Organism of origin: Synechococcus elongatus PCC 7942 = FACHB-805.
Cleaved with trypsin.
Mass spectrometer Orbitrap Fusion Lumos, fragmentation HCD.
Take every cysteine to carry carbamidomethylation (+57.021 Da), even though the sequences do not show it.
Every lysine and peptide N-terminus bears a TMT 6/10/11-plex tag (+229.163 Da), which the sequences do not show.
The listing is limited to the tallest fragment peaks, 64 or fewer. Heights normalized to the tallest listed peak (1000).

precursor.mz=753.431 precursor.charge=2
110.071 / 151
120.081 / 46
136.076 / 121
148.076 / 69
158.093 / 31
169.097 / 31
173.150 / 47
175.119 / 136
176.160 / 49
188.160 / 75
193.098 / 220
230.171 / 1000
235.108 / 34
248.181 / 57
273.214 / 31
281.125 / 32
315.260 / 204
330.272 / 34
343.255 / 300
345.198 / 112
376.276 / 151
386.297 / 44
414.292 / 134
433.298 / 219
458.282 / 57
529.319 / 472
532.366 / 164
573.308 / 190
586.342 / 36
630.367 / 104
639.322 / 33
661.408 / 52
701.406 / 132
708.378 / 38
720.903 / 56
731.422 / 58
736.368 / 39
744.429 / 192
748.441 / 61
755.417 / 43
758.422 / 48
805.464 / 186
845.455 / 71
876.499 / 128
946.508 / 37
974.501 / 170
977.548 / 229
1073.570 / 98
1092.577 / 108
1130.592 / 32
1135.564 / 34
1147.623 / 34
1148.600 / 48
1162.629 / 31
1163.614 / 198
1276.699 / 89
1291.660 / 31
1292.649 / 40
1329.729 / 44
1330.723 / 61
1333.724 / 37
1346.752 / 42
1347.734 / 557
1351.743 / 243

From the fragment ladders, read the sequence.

The precursor ion (m/z 753.431, charge 2+) has a neutral mass of 1504.847 Da.

y series, C-terminal residue first, counted from water plus a proton (19.018):
y1 376.276: +357.258 = K(+229.16)
y2 433.298: +57.022 = G
y3 532.366: +99.068 = V
y4 661.408: +129.042 = E
y5 748.441: +87.033 = S
y6 805.464: +57.023 = G
y7 876.499: +71.035 = A
y8 977.548: +101.049 = T
y9 1092.577: +115.029 = D
y10 1163.614: +71.037 = A
Step from the last y ion to MH+: 342.24 = L/I with the terminal +229.16

b ladder, read from the N-terminal end, beginning with a proton (1.007):
b1 343.255: +342.248 = L/I with the terminal +229.16
b2 414.292: +71.037 = A
b3 529.319: +115.027 = D
b4 630.367: +101.048 = T
b5 701.406: +71.039 = A
b6 758.422: +57.016 = G
b7 845.455: +87.033 = S
b8 974.501: +129.046 = E
b9 1073.570: +99.069 = V
b10 1130.592: +57.022 = G
The whole peptide (MH+ - H2O) lies 357.25 above the last b ion, matching K(+229.16)

The match is LADTAGSEVGK (calculated mass 1504.850 Da). The mass differences alone cannot distinguish L from I.

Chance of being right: 99%
Peak assignments:
- tag ion, 230.17
- a1, 315.26
- b1, 343.26
- y1, 376.28
- a2, 386.30
- b2, 414.29
- y2, 433.30
- b3, 529.32
- y3, 532.37
- y10-H2O++, 573.31
- b4, 630.37
- y4, 661.41
- b5, 701.41
- y5-NH3, 731.42
- prec-H2O++, 744.43
- y5, 748.44
- b6, 758.42
- y6, 805.46
- b7, 845.46
- y7, 876.50
- a8, 946.51
- b8, 974.50
- y8, 977.55
- b9, 1073.57
- y9, 1092.58
- b10, 1130.59
- y10, 1163.61